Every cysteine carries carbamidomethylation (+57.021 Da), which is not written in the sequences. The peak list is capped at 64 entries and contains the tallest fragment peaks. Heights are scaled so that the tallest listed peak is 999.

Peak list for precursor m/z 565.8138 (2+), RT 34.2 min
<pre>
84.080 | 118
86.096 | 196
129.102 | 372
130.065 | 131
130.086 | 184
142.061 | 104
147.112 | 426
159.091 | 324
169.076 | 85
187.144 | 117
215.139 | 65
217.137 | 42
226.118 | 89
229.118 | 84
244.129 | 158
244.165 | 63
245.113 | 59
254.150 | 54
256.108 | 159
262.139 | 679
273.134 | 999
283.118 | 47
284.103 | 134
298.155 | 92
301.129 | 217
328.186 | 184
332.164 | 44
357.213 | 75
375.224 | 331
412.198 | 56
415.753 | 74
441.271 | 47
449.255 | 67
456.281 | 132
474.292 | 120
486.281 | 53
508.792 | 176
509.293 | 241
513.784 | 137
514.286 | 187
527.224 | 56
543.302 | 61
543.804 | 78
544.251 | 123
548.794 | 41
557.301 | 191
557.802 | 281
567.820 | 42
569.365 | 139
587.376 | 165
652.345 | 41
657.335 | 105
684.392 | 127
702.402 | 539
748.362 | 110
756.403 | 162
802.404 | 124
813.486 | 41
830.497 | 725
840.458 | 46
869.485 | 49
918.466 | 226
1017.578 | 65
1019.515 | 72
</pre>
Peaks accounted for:
147.11 → y1
262.14 → y2
375.22 → y3
474.29 → y4
587.38 → y5
702.40 → y6
830.50 → y7
415.75 → y7²⁺
508.79 → y8²⁺
301.13 → b2
544.25 → b4
657.34 → b5
756.40 → b6
869.49 → b7
129.10 → y1-H2O
130.09 → y1-NH3
244.13 → y2-H2O
245.11 → y2-NH3
357.21 → y3-H2O
456.28 → y4-H2O
569.37 → y5-H2O
684.39 → y6-H2O
283.12 → b2-H2O
284.10 → b2-NH3
412.20 → b3-NH3
527.22 → b4-NH3
273.13 → a2
557.30 → p-NH3²⁺
229.12 → internal DL
328.19 → internal DLV
441.27 → internal DLVI
84.08 → immonium K-NH3
86.10 → immonium L/I
159.09 → immonium W
Match: NWKDLVIDK
Confidence in the match: very high
Mods: none
Formula: C52H83N13O15
Calculated mass: 1129.6132 Da
Mass error: -0.1 ppm
Matched intensity: 72%
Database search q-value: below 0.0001
Neutral mass: 1129.613 Da
Residues whose order the peaks leave open: none

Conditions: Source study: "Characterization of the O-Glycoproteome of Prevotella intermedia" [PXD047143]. Sampled organism(s): Prevotella intermedia ATCC 25611 = DSM 20706. The sample: strain: ATCC 25611. The peptides result from digestion with trypsin. Instrument of acquisition: Orbitrap Fusion Lumos.